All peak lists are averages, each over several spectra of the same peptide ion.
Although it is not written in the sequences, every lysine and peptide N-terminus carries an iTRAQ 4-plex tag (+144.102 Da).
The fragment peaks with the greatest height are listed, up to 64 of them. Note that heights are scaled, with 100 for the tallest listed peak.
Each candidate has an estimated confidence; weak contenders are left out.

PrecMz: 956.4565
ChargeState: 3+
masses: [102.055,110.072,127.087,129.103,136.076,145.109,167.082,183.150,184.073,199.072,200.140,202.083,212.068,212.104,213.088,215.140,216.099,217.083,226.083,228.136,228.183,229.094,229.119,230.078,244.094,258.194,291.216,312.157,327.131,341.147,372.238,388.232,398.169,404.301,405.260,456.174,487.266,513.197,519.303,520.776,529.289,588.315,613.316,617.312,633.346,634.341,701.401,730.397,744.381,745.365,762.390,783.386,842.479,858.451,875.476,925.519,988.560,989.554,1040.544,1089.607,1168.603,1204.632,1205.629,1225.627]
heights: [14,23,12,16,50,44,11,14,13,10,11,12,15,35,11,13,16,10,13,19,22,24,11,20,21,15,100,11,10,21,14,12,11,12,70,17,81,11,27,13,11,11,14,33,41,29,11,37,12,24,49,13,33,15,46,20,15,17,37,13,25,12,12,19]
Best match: INDELLT[Phospho]DQGPNEDTLLENNNK
Reliability: firm
Other possibilities: nothing close
Calculated mass: 2866.3477 Da; Matched intensity: 70%
Assignments:
291.22 → y(1)
405.26 → y(2)
519.30 → y(3)
633.35 → y(4)
762.39 → y(5)
875.48 → y(6)
988.56 → y(7)
1089.61 → y(8)
1204.63 → y(9)
258.19 → b(1)
372.24 → b(2)
487.27 → b(3)
842.48 → b(6)
388.23 → y(2)-NH3
744.38 → y(5)-H2O
745.37 → y(5)-NH3
858.45 → y(6)-NH3
925.52 → b(7)-H3PO4
1040.54 → b(8)-H3PO4
1168.60 → b(9)-H3PO4
1225.63 → b(10)-H3PO4
199.07 → int DT-H2O
202.08 → int ND-CO
212.10 → int PN
215.14 → int TL
216.10 → int DQ-CO
217.08 → int DT
229.09 → int NN
230.08 → int ND
244.09 → int DQ
341.15 → int PNE
398.17 → int DQGP
456.17 → int PNED
102.06 → imm(E)
145.11 → tag ion
634.34 → y(4) isotope
989.55 → y(7) isotope
1205.63 → y(9) isotope

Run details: The sample was prepared from Plasmodium falciparum. Fragmentation | HCD.